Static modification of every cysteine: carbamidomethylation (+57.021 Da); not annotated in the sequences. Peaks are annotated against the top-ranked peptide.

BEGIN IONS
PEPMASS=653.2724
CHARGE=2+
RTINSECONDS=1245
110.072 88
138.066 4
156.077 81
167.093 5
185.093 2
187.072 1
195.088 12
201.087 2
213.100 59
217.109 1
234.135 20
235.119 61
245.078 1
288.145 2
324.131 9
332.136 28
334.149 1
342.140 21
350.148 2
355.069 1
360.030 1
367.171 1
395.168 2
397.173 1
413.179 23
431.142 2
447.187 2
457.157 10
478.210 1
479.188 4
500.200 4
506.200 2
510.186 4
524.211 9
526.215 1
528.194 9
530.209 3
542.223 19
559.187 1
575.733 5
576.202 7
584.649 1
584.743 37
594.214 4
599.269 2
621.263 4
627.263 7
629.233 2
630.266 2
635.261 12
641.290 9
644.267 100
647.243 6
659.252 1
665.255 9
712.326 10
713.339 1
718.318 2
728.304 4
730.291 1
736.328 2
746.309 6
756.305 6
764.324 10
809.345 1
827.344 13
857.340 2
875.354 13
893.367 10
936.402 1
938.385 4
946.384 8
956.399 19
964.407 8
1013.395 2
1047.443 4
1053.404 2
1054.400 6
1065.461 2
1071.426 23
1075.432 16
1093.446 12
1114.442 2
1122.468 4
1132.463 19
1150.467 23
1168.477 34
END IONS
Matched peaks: p-H2O(2+) = 644.267, immonium H = 110.072, y1 = 156.077, b2 = 235.119, y2 = 213.100, y11(2+) = 584.743, y11 = 1168.477, b3-H2O = 332.136, y10 = 1071.426, y4 = 413.179, b11 = 1150.467, y3 = 342.140, b11-H2O = 1132.463, y9 = 956.399, y5 = 542.223, b10-H2O = 1075.432, b8-H2O = 875.354, b10 = 1093.446, y2-H2O = 195.088, y7 = 712.326, b8 = 893.367, b7 = 764.324, int PDED = 457.157, y5-H2O = 524.211, int PDEDA = 528.194, b6 = 665.255, y6 = 641.290, y3-H2O = 324.131, b9 = 964.407, b9-H2O = 946.384, b5-H2O = 576.202, int PDEDAV = 627.263, b7-H2O = 746.309, b6-H2O = 647.243, b11(2+) = 575.733, a11 = 1122.468, y9-H2O = 938.385, b5 = 594.214, b4 = 479.188, y1-H2O = 138.066, y4-H2O = 395.168, b8(2+) = 447.187, b3 = 350.148, int EA = 201.087, a7 = 736.328, int DEDA = 431.142, a9 = 936.402, y8-H2O = 809.345, int DE = 245.078, int DA = 187.072, b2-H2O = 217.109
Peptide: HPDEDAVEAEGH
Est. probability: 99%
Modified residues: none; Molecular formula: C53H76N16O23; Theoretical neutral mass: 1304.5269 Da; Mass error: +2.5 ppm; Intensity explained: 88%; Bonds covered: 11 of 11; Organism: Homo sapiens; Residues whose order the peaks leave open: none

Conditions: Sample source (organism): Homo sapiens. Precursors were fragmented using HCD.